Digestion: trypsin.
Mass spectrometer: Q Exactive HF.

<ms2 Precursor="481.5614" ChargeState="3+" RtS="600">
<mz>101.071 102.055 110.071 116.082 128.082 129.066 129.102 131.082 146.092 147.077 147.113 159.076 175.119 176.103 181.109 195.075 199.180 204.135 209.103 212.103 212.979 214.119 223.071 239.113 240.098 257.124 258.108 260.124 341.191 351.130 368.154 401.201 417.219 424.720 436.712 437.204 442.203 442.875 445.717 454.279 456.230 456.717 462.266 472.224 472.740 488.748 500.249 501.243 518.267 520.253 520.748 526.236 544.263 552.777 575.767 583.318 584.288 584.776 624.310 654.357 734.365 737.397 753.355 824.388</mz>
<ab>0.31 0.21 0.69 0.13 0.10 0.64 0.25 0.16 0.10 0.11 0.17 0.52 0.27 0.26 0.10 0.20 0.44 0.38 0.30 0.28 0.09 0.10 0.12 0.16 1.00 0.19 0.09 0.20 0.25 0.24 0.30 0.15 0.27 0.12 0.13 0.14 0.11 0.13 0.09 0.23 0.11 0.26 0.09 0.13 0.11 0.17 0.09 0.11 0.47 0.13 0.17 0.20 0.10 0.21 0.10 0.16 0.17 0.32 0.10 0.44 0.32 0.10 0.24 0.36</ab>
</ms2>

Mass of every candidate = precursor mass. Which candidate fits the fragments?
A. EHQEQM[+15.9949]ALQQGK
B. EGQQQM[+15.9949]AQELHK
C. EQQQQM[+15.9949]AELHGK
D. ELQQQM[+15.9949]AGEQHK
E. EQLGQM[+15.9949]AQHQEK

Choose C, EQQQQM[+15.9949]AELHGK. The matched b and y ions number 2 for A, 3 for B, 8 for C, 1 for D and 2 for E.

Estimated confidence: 99%
Fragment matches: Q immonium 101.071; a1 102.055; H immonium 110.071; y1-18 129.102; y1 147.113; y2 204.135; b2-18 240.098; b2 258.108; y3 341.191; b3-18 368.154; y7^2 401.201; y4 454.279; y8-18^2 456.230; y8-17^2 456.717; y9-18^2 520.253; y9-17^2 520.748; y5 583.318; y10-18^2 584.288; y10-17^2 584.776; y6 654.357; y7-64 737.397